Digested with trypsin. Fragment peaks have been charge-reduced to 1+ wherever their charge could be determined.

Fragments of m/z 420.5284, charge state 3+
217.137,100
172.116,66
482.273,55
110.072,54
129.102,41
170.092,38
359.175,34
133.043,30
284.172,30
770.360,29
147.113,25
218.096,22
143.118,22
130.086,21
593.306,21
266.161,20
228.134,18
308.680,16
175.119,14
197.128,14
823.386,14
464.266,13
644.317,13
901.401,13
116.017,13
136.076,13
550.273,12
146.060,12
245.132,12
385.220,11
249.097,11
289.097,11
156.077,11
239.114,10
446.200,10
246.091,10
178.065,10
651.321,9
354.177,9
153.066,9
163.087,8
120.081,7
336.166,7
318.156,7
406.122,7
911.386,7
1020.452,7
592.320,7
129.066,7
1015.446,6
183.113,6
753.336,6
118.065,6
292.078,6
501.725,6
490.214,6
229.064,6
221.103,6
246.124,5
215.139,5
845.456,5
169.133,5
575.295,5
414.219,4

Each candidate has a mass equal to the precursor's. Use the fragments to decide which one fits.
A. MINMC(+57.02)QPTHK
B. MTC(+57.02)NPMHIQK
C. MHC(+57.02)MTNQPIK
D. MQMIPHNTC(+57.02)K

A, MINMC(+57.02)QPTHK.

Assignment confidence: confident
Annotation: 147.113: y1 | 284.172: y2 | 385.220: y3 | 482.273: y4 | 770.360: y6 | 901.401: y7 | 1015.446: y8 | 245.132: b2 | 359.175: b3 | 490.214: b4 | 129.102: y1-H2O | 130.086: y1-NH3 | 266.161: y2-H2O | 464.266: y4-H2O | 592.320: y5-H2O | 593.306: y5-NH3 | 753.336: y6-NH3 | 217.137: a2 | 218.096: int NM-CO | 221.103: int TH-H2O | 228.134: int IN | 239.114: int TH | 246.091: int NM | 289.097: int C(+57.02)Q | 292.078: int MC(+57.02) | 318.156: int PTH-H2O | 336.166: int PTH | 406.122: int NMC(+57.02) | 110.072: imm. H | 133.043: imm. C(cam)